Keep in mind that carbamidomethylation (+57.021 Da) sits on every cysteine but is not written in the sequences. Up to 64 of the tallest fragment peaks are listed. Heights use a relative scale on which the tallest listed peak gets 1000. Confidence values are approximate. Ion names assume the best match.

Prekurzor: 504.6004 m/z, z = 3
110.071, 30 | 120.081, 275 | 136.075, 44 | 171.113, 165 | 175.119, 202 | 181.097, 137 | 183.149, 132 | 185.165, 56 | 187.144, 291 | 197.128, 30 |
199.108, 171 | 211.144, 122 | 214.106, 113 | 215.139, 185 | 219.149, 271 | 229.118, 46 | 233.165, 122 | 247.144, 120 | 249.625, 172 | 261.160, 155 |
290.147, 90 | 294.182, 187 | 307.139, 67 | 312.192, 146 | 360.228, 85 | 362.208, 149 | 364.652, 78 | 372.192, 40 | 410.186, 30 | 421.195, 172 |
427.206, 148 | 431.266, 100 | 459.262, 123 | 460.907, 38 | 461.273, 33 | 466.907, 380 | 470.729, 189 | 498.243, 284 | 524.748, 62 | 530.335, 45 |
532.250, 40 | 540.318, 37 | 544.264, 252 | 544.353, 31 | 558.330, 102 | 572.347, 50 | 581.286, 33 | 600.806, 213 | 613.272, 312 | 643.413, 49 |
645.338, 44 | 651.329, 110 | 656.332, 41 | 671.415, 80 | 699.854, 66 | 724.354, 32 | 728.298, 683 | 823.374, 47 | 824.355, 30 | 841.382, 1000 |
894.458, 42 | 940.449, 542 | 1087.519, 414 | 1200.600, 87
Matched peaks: 175.119 [y1 +R]; 290.147 [y2 +D]; 427.206 [y3 +H]; 214.106 [y3++]; 498.243 [y4 +A]; 249.625 [y4++]; 613.272 [y5 +D]; 307.139 [y5++]; 728.298 [y6 +D]; 364.652 [y6++]; 841.382 [y7 +L]; 421.195 [y7++]; 940.449 [y8 +V]; 470.729 [y8++]; 1087.519 [y9 +F]; 544.264 [y9++]; 1200.600 [y10 +L]; 600.806 [y10++]; 651.329 [y11++ +T]; 699.854 [y12++ +P]; 466.907 [y12+++]; 211.144 [b2 +LP]; 312.192 [b3 +T]; 572.347 [b5 +LF]; 671.415 [b6 +V]; 823.374 [y7-H2O]; 824.355 [y7-NH3]; 294.182 [b3-H2O]; 183.149 [a2]; 544.353 [a5]; 171.113 [PT-CO internal]; 181.097 [PT-H2O internal]; 187.144 [TL-CO internal]; 197.128 [TL-H2O internal]; 199.108 [PT internal]; 215.139 [TL internal]; 219.149 [FV-CO internal]; 229.118 [LD internal]; 233.165 [LF-CO internal]; 247.144 [FV internal]; 261.160 [LF internal]; 360.228 [LFV internal]; 362.208 [TLF internal]; 459.262 [PTLF internal]; 461.273 [TLFV internal]; 558.330 [PTLFV internal]; 110.071 [immonium H]; 120.081 [immonium F]
Assignment: LPTLFVLDDAHDR
Match confidence: firm, 99%
Mods: none | Formula: C68H106N18O21 | Mass error: +0.9 ppm | Backbone bonds with an ion: 12 of 12 | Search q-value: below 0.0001 | Protein: Rhoptry neck protein RON8 (RON8, S8F1T4) | Residues: 558-570 | Measured neutral mass: 1510.779 Da | Order taken from the database: none

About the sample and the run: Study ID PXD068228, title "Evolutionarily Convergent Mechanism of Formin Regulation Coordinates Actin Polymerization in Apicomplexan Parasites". The biological material was derived from Toxoplasma gondii ME49. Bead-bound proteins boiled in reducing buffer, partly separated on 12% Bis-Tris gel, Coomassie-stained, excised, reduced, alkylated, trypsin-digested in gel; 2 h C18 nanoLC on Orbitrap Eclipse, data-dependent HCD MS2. Experimental condition: strain: ME49; extract: in-gel tryptic digest. Digestion was done with trypsin. MS used: Orbitrap Eclipse.